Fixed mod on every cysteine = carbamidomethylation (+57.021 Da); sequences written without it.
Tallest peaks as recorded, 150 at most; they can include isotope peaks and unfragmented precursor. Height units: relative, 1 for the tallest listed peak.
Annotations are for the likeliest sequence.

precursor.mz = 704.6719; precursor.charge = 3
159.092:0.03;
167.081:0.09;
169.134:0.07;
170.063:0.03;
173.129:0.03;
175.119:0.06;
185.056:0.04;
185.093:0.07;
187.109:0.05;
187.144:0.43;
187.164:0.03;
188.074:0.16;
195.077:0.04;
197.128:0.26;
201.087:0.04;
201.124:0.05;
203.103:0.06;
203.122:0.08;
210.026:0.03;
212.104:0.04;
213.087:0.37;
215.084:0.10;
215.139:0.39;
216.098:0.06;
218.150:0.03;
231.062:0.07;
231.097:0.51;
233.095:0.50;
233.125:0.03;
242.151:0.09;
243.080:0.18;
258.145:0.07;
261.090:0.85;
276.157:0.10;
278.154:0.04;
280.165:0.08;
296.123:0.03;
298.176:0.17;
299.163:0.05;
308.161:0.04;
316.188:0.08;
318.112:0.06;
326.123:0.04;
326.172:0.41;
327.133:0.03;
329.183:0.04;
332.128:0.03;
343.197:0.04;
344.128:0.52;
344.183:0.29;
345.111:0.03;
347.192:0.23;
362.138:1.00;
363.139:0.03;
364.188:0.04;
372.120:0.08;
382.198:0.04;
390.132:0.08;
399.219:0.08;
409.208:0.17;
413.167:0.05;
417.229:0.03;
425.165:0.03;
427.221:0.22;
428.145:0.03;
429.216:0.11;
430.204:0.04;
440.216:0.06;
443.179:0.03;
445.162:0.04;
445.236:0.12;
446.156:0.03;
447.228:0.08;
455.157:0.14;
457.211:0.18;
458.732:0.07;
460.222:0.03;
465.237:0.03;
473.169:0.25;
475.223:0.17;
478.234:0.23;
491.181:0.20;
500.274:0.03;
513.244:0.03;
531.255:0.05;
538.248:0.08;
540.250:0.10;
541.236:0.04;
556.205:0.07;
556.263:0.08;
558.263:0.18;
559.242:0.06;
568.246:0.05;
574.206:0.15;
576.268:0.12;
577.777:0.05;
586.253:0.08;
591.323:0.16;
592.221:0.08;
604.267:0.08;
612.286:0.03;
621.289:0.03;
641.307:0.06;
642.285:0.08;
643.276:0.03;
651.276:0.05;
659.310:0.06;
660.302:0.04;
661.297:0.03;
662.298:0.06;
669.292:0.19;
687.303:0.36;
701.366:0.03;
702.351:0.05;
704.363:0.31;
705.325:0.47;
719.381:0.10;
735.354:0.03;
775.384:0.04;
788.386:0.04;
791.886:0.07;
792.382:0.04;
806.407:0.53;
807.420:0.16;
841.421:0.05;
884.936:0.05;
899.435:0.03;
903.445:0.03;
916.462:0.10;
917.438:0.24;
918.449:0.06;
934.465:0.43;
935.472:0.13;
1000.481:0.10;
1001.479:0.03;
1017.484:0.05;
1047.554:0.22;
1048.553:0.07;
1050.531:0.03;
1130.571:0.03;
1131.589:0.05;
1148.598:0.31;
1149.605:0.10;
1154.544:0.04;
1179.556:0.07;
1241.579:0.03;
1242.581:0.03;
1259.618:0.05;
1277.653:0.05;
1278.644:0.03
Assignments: {"175.119": "y1+", "662.298": "y5+", "775.384": "y6+", "903.445": "y7+", "1017.484": "y8+", "1154.544": "y9+", "577.777": "y9++", "1241.579": "y10+", "621.289": "y10++", "735.354": "y12++", "791.886": "y13++", "841.421": "y14++", "884.936": "y15++", "231.062": "b2+", "612.286": "y10-H2O++", "413.167": "b4-H2O+", "792.382": "y13++ 13C", "1242.581": "y10+ 13C"}
Top hit: DDLSVLDLSHNQLTECPR - fair
Neutral mass: 2110.994 Da

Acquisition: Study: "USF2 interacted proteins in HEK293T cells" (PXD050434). The sample is from Homo sapiens. Recorded for this sample: strain: HEK293T; material: cells; genotype: overexpression of GFP-USF2; treatment: GFP-Trap pull-down (bait GFP-USF2); extract: GFP-Trap eluate. The enzyme used for digestion was trypsin. Fragment spectra were generated by HCD and measured on Orbitrap Exploris 240.